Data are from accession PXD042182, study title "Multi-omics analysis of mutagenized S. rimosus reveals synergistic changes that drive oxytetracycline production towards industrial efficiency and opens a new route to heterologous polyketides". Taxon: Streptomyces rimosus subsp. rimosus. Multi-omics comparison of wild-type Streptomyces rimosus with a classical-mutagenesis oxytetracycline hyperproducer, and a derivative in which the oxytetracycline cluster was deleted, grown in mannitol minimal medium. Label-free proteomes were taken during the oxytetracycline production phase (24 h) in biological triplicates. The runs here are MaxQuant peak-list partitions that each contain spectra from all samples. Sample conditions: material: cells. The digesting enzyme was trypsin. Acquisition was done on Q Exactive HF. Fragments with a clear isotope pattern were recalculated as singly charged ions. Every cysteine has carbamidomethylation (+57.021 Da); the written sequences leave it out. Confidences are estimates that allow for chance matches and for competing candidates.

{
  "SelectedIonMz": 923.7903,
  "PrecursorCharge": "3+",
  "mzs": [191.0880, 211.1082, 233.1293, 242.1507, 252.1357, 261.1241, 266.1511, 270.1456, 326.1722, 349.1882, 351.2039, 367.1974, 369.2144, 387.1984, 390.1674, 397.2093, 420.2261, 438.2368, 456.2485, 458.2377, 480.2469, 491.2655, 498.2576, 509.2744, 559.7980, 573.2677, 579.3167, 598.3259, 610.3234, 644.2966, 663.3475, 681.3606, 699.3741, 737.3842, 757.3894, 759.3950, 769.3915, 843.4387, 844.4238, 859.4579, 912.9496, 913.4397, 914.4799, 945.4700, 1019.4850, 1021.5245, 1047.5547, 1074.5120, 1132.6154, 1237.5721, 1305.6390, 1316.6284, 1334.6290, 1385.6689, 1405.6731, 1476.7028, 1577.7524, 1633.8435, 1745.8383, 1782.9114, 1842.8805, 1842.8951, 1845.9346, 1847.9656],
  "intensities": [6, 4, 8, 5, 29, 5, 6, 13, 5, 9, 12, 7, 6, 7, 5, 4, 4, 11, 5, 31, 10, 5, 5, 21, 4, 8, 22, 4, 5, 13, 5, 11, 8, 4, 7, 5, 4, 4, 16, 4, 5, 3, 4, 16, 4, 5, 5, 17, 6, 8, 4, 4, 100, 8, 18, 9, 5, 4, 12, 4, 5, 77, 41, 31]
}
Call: (ac)-SVPATVSAATPPATAAPYETSIADAPDR [99%]
Calculated monoisotopic mass: 2768.3505 Da | Error: -0.5 ppm | Bond coverage: 18 of 27 | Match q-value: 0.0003 | Residues whose order the peaks leave open: S1-P3, V6-T10, P12-A13, P26-R28
Ions assigned:
- 211.1082: b2-H2O
- 233.1293: internal-PY-CO
- 252.1357: internal-PAT-H2O
- 261.1241: internal-PY
- 266.1511: internal-PPA
- 270.1456: internal-PAT
- 326.1722: b3
- 367.1974: internal-ATPP
- 369.2144: a4
- 387.1984: y3
- 390.1674: internal-PYE
- 397.2093: b4
- 438.2368: internal-PPATA
- 456.2485: internal-PATVS
- 458.2377: y4
- 480.2469: b5-H2O
- 498.2576: b5
- 509.2744: internal-PPATAA
- 573.2677: y5
- 579.3167: b6-H2O
- 644.2966: y6
- 737.3842: b8-H2O
- 757.3894: y7
- 844.4238: y8
- 912.9496: y18-H2O++
- 913.4397: y18-NH3++
- 945.4700: y9
- 1074.5120: y10
- 1237.5721: y11
- 1316.6284: y12-H2O
- 1334.6290: y12
- 1405.6731: y13
- 1476.7028: y14
- 1577.7524: y15
- 1745.8383: y17
- 1842.8805: y18